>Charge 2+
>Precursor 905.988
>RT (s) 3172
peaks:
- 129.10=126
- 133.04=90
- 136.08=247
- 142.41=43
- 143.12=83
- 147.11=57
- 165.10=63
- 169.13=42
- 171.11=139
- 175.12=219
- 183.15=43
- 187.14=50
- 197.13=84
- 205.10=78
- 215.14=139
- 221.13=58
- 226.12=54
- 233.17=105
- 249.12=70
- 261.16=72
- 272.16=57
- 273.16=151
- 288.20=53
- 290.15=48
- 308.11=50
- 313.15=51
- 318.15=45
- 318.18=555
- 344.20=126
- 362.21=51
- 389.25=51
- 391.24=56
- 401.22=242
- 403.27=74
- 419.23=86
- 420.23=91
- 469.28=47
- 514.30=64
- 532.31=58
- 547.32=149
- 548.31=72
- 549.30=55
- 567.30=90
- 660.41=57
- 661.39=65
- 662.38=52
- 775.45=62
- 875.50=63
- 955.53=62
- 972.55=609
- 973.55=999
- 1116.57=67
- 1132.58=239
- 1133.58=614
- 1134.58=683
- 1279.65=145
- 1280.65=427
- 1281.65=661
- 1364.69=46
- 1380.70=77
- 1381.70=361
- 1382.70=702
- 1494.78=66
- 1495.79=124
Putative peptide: LGFLTFC[+57.0215]PTNLGTTLR (0.90) or LGFLTFC[+57.0215]PTNLGTTIR (0.05)
Mass alone cannot separate the I and L versions.
PTMs: carbamidomethylation on C7
Theoretical neutral mass: 1809.9447 Da
Bonds covered: 12 of 15
Identified fragments for the first candidate:
175.12: y1 +R
288.20: y2 +L
389.25: y3 +T
547.32: y5 +GT
660.41: y6 +L
875.50: y8 +TN
972.55: y9 +P
1132.58: y10 +C[+57.0215]
1279.65: y11 +F
1380.70: y12 +T
171.11: b2 +LG
318.18: b3 +F
532.31: b5 +LT
514.30: b5-H2O
143.12: a2
272.16: int. LGT
313.15: int. PTN
344.20: int. FLT-H2O
362.21: int. FLT
419.23: int. GFLT
133.04: immonium C(cam)

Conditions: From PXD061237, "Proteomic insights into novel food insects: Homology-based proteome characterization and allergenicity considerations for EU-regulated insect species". Sample conditions: material: dried whole insect powder. Proteins were proteolysed with trypsin. The experiment used Q Exactive HF as its mass spectrometer.